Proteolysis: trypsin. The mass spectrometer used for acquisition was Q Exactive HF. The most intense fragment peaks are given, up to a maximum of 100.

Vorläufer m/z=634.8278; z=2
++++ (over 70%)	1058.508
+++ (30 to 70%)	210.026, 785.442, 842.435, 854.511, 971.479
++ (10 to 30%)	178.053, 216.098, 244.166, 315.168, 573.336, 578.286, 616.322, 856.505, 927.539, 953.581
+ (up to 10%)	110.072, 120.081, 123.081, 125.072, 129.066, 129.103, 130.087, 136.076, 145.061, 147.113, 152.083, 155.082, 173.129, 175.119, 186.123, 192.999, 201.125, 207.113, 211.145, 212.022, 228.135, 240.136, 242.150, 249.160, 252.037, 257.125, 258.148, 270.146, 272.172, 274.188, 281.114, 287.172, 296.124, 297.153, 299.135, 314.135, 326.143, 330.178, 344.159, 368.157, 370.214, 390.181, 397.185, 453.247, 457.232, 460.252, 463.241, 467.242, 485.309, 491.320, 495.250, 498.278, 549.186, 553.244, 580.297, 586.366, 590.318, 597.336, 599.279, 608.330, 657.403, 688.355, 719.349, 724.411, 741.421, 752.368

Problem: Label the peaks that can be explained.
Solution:
175.119  y1 +R
274.188  y2 +V
460.252  y4 +GE
573.336  y5 +L
842.435  y8 +GPD
971.479  y9 +E
1058.508  y10 +S
578.286  y11++ +P
211.145  b2 +LP
296.124  internal PSE-H2O
314.135  internal PSE

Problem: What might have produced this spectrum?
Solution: LPSEGPDLGEVR (prob. 99%)
Likely interfering peptide: SGAVVLQQGALPK (2+, m/z 634.37): b2 145.061, y1 147.113, b3 216.098, y2 244.166, b4 315.168, y5 485.309, y7 741.421, y8 854.511, y9 953.581